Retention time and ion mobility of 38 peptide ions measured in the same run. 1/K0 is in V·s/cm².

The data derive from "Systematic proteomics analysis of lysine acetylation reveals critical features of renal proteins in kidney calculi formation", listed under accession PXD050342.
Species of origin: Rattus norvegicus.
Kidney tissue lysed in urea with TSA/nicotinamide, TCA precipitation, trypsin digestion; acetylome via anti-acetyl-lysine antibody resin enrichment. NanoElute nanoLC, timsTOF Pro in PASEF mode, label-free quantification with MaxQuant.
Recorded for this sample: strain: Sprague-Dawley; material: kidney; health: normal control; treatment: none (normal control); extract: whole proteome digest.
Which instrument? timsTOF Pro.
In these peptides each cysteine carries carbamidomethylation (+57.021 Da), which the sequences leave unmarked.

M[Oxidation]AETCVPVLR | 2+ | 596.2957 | 33.9 min | 0.893
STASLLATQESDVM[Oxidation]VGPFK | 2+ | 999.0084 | 64.4 min | 1.190
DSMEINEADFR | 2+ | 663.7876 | 41.8 min | 0.954
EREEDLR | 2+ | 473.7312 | 6.6 min | 0.822
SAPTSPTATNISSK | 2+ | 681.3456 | 13.9 min | 0.972
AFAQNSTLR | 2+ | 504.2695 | 16.2 min | 0.855
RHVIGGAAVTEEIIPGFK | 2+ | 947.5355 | 51.8 min | 1.178
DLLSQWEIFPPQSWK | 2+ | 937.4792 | 82.5 min | 1.143
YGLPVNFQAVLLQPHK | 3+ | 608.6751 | 77.9 min | 0.927
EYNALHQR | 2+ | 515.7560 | 8.4 min | 0.889
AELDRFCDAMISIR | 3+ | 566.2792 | 59.8 min | 0.850
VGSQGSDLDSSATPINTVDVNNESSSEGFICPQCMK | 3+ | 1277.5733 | 64.4 min | 1.185
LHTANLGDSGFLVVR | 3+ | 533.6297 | 53.2 min | 0.813
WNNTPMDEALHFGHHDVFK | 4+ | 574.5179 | 54.1 min | 0.890
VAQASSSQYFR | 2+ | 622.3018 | 20.0 min | 0.947
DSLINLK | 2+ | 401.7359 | 38.6 min | 0.777
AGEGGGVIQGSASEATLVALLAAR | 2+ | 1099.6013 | 80.1 min | 1.302
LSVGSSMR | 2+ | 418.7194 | 16.5 min | 0.793
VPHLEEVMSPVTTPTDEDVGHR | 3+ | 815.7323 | 46.5 min | 1.036
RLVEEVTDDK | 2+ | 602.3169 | 13.2 min | 0.920
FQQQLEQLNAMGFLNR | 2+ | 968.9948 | 75.2 min | 1.181
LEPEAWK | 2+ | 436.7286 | 25.1 min | 0.809
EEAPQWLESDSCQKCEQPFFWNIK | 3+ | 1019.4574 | 76.7 min | 1.060
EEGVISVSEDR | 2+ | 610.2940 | 23.8 min | 0.920
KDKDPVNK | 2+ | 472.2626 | 4.3 min | 0.793
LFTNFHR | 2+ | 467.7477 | 24.0 min | 0.850
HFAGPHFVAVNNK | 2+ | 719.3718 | 23.0 min | 1.026
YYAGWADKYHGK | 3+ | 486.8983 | 18.9 min | 0.787
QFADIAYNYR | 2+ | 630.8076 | 43.7 min | 0.947
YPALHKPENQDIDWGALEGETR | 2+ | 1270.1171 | 50.2 min | 1.328
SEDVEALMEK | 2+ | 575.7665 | 31.6 min | 0.900
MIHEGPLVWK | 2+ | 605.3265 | 41.4 min | 0.937
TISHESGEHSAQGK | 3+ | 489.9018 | 5.5 min | 0.796
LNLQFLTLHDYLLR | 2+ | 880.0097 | 79.5 min | 1.198
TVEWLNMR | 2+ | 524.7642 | 51.7 min | 0.859
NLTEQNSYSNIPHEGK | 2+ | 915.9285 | 21.0 min | 1.142
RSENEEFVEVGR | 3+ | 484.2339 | 21.7 min | 0.816
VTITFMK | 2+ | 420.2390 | 44.4 min | 0.779